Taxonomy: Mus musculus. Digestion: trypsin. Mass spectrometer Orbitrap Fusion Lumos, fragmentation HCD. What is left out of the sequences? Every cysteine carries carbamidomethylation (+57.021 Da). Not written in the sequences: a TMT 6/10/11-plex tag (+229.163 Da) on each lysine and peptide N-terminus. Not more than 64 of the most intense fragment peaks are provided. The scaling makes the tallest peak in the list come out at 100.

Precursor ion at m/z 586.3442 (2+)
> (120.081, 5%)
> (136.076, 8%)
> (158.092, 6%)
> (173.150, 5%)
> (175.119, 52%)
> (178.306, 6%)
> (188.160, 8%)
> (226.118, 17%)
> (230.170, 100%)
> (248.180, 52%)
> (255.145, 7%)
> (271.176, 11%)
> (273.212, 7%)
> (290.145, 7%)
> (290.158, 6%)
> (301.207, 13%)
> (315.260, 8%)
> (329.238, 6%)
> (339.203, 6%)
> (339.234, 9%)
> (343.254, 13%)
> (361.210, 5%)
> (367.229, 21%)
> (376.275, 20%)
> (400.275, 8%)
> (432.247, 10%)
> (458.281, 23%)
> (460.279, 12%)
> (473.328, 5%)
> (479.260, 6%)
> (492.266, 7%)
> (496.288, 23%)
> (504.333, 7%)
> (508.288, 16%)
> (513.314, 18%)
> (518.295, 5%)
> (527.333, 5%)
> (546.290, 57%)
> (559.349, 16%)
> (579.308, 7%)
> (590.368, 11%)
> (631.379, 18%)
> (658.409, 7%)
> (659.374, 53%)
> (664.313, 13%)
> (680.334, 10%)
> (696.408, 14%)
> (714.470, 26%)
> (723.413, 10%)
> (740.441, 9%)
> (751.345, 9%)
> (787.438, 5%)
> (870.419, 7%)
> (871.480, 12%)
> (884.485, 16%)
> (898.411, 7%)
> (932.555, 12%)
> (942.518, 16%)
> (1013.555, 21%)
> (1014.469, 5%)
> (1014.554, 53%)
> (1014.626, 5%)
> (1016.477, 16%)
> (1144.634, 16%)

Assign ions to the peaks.
175.119 is y1 | 513.314 is y4 | 740.441 is y6 | 871.480 is y7 | 301.207 is b1 | 432.247 is b2 | 546.290 is b3 | 659.374 is b4 | 884.485 is b6 | 158.092 is y1-NH3 | 271.176 is y2-NH3 | 496.288 is y4-NH3 | 723.413 is y6-NH3 | 273.212 is a1 | 518.295 is a3 | 631.379 is a4 | 339.203 is internal-IPQ | 230.170 is tag ion

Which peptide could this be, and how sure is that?
AMNIPQIR
Probability correct: 0.99
Other possibilities: nothing close

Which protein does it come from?
Dihydropyrimidine dehydrogenase [NADP(+)] (Dpyd, Q8CHR6), residues 165 to 172.

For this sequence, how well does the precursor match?
From the calculated m/z, 586.3446, an error of -0.6 ppm follows.